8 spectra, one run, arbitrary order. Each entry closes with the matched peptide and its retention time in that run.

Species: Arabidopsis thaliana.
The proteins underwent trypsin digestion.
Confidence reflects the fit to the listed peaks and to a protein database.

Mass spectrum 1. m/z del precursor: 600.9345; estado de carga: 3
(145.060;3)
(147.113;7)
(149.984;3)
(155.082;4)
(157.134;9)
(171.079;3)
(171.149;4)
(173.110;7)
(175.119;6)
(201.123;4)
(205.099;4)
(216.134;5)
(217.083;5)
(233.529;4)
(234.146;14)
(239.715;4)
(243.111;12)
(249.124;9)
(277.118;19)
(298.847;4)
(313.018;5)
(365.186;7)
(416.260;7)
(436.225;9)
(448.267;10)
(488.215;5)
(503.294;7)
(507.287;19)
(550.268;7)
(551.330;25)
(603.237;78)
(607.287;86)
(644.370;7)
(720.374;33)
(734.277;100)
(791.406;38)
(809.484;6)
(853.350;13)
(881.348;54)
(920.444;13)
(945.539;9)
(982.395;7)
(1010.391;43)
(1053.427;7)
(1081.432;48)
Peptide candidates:
* RSDEDMFEAIGNAMSK (confidence 99%)
Marked peaks:
147.113 y1
216.134 y2-H2O
234.146 y2
243.111 int(GNA)
249.124 int(FE-CO)
277.118 int(FE)
365.186 y3
436.225 y4
488.215 b4
550.268 y5
603.237 b5
607.287 y6
720.374 y7
734.277 b6
791.406 y8
853.350 a7
881.348 b7
920.444 y9
982.395 a8
1010.391 b8
1053.427 a9
1081.432 b9
Eluted at 38.5 min

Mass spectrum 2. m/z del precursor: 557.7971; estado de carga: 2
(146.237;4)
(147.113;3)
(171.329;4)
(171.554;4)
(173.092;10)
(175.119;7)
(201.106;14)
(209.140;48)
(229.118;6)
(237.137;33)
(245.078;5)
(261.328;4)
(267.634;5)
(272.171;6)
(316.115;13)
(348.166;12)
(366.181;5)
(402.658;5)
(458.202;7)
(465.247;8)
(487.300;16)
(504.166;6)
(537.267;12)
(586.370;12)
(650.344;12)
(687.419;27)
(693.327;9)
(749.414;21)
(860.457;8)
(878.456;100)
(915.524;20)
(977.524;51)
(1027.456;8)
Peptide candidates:
* HVEVLSTSSR (confidence 99%)
Marked peaks:
175.119 y1
209.140 a2
229.118 int(VE)
237.137 b2
348.166 b3-H2O
366.181 b3
465.247 b4
537.267 y5
650.344 y6
749.414 y7
860.457 y8-H2O
878.456 y8
977.524 y9
Eluted at 17.5 min

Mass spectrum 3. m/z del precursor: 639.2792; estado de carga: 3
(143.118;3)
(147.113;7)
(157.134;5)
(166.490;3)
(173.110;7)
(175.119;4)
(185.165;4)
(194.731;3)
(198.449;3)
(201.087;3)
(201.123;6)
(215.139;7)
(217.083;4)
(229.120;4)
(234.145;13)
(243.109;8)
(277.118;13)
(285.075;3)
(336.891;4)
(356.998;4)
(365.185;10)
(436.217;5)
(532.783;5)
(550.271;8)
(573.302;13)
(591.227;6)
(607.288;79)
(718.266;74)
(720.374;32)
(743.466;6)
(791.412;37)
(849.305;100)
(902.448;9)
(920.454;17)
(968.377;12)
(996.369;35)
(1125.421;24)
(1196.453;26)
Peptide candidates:
* DRSDEDMFEAIGNAMSK (confidence 99%)
Marked peaks:
147.113 y1
201.087 int(EA)
234.145 y2
243.109 int(GNA)
277.118 int(FE)
365.185 y3
436.217 y4
550.271 y5
607.288 y6
718.266 b6
720.374 y7
791.412 y8
849.305 b7
902.448 y9-H2O
920.454 y9
968.377 a8
996.369 b8
1125.421 b9
1196.453 b10
Eluted at 40.3 min

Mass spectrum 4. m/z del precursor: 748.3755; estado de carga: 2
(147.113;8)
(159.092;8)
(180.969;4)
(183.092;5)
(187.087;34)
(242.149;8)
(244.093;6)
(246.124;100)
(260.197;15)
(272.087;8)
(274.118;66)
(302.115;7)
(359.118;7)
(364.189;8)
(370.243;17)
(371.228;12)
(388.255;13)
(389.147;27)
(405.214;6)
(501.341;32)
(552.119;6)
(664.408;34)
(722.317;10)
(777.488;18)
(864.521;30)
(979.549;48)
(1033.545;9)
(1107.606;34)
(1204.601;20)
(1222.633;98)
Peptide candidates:
* SWDQDSLYLQLK (confidence 99%)
Marked peaks:
147.113 y1
159.092 Imm-W
242.149 int(LQ)
244.093 int(DQ)
246.124 a2
260.197 y2
274.118 b2
302.115 int(WD)
359.118 int(DQD)
364.189 int(SLY)
370.243 y3-H2O
371.228 y3-NH3
388.255 y3
389.147 b3
405.214 int(YLQ)
501.341 y4
664.408 y5
777.488 y6
864.521 y7
979.549 y8
1107.606 y9
1222.633 y10
Eluted at 39.8 min

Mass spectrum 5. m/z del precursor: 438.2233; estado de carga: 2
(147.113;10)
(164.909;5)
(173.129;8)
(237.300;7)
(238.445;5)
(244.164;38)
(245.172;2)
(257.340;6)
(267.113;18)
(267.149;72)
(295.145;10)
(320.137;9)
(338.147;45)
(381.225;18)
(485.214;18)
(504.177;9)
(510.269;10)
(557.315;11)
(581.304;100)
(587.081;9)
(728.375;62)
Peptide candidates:
* FFAEHPK (confidence 99%)
Marked peaks:
147.113 y1
244.164 y2
267.149 a2
295.145 b2
320.137 int(AEH-H2O)
338.147 int(AEH)
381.225 y3
485.214 int(FAEH)
510.269 y4
581.304 y5
728.375 y6
Eluted at 17.2 min

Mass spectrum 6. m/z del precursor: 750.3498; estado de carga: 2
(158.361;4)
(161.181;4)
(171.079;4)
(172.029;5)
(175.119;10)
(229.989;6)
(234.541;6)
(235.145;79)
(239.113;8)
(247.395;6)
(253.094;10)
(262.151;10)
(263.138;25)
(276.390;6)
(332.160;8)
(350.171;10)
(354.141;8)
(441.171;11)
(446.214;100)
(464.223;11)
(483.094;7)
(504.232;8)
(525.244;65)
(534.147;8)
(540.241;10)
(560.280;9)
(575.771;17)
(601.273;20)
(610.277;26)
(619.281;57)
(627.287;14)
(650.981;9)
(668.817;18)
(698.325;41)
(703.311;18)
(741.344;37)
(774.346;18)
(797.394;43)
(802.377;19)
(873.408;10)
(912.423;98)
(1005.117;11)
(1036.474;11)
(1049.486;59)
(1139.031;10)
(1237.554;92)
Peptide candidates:
* YVSTHDVAYW[Oxidation]SR (confidence 90%)
Marked peaks:
175.119 y1
235.145 a2
239.113 int(TH)
253.094 int(HD)
262.151 y2
263.138 b2
332.160 b3-H2O
350.171 b3
354.141 int(THD)
441.171 int(STHD)
446.214 y3-H2O
464.223 y3
525.244 y8^2
575.771 y9^2
610.277 y10-H2O^2
619.281 y10^2
627.287 y4
668.817 y11^2
698.325 y5
703.311 b6
741.344 parent-H2O^2
797.394 y6
802.377 b7
873.408 b8
912.423 y7
1036.474 b9
1049.486 y8
1237.554 y10
Eluted at 21.0 min

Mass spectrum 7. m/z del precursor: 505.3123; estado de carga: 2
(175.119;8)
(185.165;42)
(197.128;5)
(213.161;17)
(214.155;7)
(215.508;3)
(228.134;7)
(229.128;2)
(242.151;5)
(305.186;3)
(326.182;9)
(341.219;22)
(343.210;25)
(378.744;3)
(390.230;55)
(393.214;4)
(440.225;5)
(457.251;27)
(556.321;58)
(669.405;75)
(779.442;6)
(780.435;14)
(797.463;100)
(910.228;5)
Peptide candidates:
* LVQIVNPAR (confidence 99%)
Marked peaks:
175.119 y1
185.165 a2
213.161 b2
214.155 int(QI-CO)
228.134 int(VQ)
229.128 y4^2
242.151 int(QI)
326.182 y3-NH3
341.219 b3
343.210 y3
440.225 y4-NH3
457.251 y4
556.321 y5
669.405 y6
780.435 y7-NH3
797.463 y7
Eluted at 29.5 min

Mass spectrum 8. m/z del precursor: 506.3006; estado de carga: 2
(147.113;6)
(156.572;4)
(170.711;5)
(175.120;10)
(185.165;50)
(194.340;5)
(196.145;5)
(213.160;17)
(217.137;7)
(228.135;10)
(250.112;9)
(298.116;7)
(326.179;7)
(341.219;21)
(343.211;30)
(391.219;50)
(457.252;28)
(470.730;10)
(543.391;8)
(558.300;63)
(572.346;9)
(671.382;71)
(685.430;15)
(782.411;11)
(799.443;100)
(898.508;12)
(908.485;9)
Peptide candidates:
* LVQITNPAR (confidence 99%)
Marked peaks:
175.120 y1
185.165 a2
213.160 b2
228.135 int(VQ)
326.179 y3-NH3
341.219 b3
343.211 y3
391.219 y7-H2O^2
457.252 y4
558.300 y5
671.382 y6
782.411 y7-NH3
799.443 y7
898.508 y8
Eluted at 25.6 min